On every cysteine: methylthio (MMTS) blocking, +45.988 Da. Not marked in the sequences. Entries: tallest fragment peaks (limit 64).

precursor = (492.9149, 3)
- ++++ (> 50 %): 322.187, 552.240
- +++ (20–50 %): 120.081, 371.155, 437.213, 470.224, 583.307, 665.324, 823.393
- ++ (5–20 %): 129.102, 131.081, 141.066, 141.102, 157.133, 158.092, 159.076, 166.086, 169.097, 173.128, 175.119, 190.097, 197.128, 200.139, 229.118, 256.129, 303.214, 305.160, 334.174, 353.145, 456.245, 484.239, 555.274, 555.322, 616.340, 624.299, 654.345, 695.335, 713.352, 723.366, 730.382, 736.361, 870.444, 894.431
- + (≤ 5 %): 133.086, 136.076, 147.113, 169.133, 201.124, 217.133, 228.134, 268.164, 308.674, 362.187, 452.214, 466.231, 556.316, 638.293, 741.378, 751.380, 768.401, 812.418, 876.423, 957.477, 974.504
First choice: VPASDIASAIDDFR
Posterior probability: 0.99
Not ruled out: n/a
Modifications: none; Monoisotopic mass: 1475.7256 Da; Precursor error: -1.9 ppm; Bond coverage: 11 of 13; Protein match: RCK N-terminal domain-containing protein (MARPO_0055s0072, A0A2R6WVD4); Protein positions: 1254-1267; Species: Marchantia polymorpha; Precursor neutral mass: 1475.723 Da
Annotation: 120.081: Imm-F | 131.081: AS-CO internal | 141.066: AS-H2O internal | 141.102: PA-CO internal | 158.092: y1-NH3 | 159.076: AS internal | 169.097: PA internal | 169.133: a2 | 175.119: y1 | 197.128: b2 | 201.124: DI-CO internal | 229.118: DI internal | 256.129: PAS internal | 268.164: b3 | 305.160: y2-NH3 | 322.187: y2 | 371.155: PASD internal | 437.213: y3 | 452.214: b5-H2O | 470.224: b5 | 484.239: PASDI internal | 552.240: y4 | 555.274: PASDIA internal | 583.307: b6 | 654.345: b7 | 665.324: y5 | 723.366: b8-H2O | 736.361: y6 | 741.378: b8 | 812.418: b9 | 823.393: y7 | 876.423: y8-H2O | 894.431: y8
Looks chimeric with: AGVQEIHFLPFNPTDKR [z=4] - 228.134: b3 | 303.214: y2 | 616.340: y5 | 730.382: y6 | 974.504: y8

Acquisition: organism=Marchantia polymorpha. For digestion, trypsin was used. Mass spectrometer: Orbitrap Exploris 480. Fragmentation method: HCD.